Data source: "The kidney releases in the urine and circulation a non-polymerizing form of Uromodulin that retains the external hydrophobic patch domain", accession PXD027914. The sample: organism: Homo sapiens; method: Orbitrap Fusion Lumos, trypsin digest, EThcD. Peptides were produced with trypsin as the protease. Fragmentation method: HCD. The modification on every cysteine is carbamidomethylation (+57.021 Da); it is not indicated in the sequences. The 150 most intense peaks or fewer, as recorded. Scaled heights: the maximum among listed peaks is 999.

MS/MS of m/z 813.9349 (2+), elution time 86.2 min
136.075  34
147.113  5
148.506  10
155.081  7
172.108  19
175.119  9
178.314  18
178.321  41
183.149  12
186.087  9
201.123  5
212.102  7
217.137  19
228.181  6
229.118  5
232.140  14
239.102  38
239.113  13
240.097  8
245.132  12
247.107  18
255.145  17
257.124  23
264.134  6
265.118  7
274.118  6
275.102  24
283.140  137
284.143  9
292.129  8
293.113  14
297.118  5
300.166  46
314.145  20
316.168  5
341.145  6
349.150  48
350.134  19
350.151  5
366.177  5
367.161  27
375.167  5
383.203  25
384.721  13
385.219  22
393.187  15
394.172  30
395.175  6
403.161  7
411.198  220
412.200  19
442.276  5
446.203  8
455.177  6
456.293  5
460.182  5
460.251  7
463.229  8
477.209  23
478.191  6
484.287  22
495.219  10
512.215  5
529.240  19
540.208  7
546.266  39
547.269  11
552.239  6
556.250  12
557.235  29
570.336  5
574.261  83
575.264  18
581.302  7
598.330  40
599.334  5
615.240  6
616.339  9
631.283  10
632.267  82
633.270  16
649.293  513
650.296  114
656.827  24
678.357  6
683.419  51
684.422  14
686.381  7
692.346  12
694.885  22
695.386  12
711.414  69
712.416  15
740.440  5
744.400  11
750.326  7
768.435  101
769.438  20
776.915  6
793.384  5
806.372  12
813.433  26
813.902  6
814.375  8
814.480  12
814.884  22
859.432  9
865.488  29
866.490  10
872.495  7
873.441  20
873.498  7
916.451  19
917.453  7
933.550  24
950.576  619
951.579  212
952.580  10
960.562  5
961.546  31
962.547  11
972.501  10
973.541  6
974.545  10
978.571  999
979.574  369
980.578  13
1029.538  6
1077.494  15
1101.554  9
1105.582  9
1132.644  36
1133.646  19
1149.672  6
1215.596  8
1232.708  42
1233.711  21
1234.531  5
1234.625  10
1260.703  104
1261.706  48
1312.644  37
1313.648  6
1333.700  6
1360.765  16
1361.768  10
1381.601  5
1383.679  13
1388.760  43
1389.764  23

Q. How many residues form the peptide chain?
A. Residues: 15.

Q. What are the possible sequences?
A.
* RVEVNLGPIPGQQYG | very high

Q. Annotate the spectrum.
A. 239.102 = y2 | 367.161 = y3 | 495.219 = y4 | 552.239 = y5 | 649.293 = y6 | 859.432 = y8 | 916.451 = y9 | 1029.538 = y10 | 385.219 = b3 | 484.287 = b4 | 598.330 = b5 | 711.414 = b6 | 768.435 = b7 | 384.721 = b7 2+ | 865.488 = b8 | 978.571 = b9 | 1132.644 = b11 | 1260.703 = b12 | 1388.760 = b13 | 694.885 = b13 2+ | 349.150 = y3-H2O | 350.134 = y3-NH3 | 477.209 = y4-H2O | 478.191 = y4-NH3 | 632.267 = y6-NH3 | 581.302 = b5-NH3 | 960.562 = b9-H2O | 961.546 = b9-NH3 | 228.181 = a2 | 456.293 = a4 | 570.336 = a5 | 683.419 = a6 | 740.440 = a7 | 950.576 = a9 | 1232.708 = a12 | 1360.765 = a13 | 155.081 = int(GP) | 186.087 = int(GQ) | 201.123 = int(VE-CO) | 229.118 = int(VE) | 257.124 = int(QQ) | 264.134 = int(QY-CO) | 283.140 = int(PGQ) | 292.129 = int(QY) | 314.145 = int(GQQ) | 411.198 = int(PGQQ) | 574.261 = int(PGQQY) | 136.075 = imm Y | 284.143 = int(PGQ) 13C | 350.151 = y3-H2O 13C | 412.200 = int(PGQQ) 13C | 575.264 = int(PGQQY) 13C | 599.334 = b5 13C | 633.270 = y6-NH3 13C | 650.296 = y6 13C | 684.422 = a6 13C | 695.386 = b13 2+ 13C | 712.416 = b6 13C | 769.438 = b7 13C | 866.490 = b8 13C | 917.453 = y9 13C | 951.579 = a9 13C | 952.580 = a9 13C2 | 962.547 = b9-NH3 13C | 979.574 = b9 13C | 980.578 = b9 13C2 | 1133.646 = b11 13C | 1233.711 = a12 13C | 1261.706 = b12 13C | 1361.768 = a13 13C | 1389.764 = b13 13C

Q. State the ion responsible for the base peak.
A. m/z 978.571: b9, the first 9 residues (RVEVNLGPI), charge 1+.

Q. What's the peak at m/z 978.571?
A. The peak at m/z 978.571 is b9: the first 9 residues (RVEVNLGPI), charge 1+.